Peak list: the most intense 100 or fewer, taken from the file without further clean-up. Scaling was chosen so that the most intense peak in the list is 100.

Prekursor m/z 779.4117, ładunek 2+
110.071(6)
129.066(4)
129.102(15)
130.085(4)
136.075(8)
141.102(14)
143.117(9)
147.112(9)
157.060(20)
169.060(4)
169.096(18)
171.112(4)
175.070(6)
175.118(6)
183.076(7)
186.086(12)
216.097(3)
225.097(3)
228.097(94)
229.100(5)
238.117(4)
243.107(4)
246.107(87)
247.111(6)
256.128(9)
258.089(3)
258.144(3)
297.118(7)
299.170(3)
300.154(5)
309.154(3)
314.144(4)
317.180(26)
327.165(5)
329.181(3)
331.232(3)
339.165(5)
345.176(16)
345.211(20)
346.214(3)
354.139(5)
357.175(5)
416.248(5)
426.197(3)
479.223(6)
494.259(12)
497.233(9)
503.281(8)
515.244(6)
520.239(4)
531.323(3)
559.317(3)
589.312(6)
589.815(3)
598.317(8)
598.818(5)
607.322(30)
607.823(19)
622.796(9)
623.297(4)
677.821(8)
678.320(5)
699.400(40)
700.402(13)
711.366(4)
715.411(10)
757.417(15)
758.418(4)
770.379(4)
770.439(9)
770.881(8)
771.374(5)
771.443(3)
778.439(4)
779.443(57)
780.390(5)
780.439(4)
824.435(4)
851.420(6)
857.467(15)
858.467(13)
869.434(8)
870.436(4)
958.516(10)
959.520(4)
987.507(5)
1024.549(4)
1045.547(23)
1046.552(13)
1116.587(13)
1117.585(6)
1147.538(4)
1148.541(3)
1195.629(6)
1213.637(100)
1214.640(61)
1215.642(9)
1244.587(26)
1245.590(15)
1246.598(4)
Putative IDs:
1. SSAVPASTSAPVSAPTK (99%)
Mods: none; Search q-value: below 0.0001; From protein: Ribosome binding protein 1a (RRBP1, A0A671YV38); Position in protein: 185-201
Peak identities:
129.102  y(1)-H2O
130.085  y(1)-NH3
141.102  internal PA-CO
143.117  internal AV-CO
147.112  y(1)
157.060  b(2)-H2O
169.096  internal PA
171.112  internal AV
175.070  b(2)
228.097  b(3)-H2O
229.100  b(3)-H2O M+1
238.117  internal PAS-H2O
246.107  b(3)
247.111  b(3) M+1
256.128  internal PAS
258.144  internal SAV
317.180  a(4)
327.165  b(4)-H2O
345.176  b(4)
345.211  y(3)
346.214  y(3) M+1
357.175  internal PAST
416.248  y(4)
503.281  y(5)
515.244  internal PASTSA
598.317  y(13)-H2O^2
598.818  y(13)-H2O^2 M+1
607.322  y(13)^2
607.823  y(13)^2 M+1
699.400  y(7)
700.402  y(7) M+1
770.439  y(8)
771.443  y(8) M+1
857.467  y(9)
858.467  y(9) M+1
958.516  y(10)
959.520  y(10) M+1
1045.547  y(11)
1046.552  y(11) M+1
1116.587  y(12)
1117.585  y(12) M+1
1195.629  y(13)-H2O
1213.637  y(13)
1214.640  y(13) M+1
1215.642  y(13) M+2

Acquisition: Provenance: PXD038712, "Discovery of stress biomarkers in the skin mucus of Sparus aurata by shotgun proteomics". The sample was sourced from Sparus aurata. Experimental condition: material: skin mucus; treatment: hypoxia. Proteins were digested with trypsin. The mass spectrometer was Q Exactive.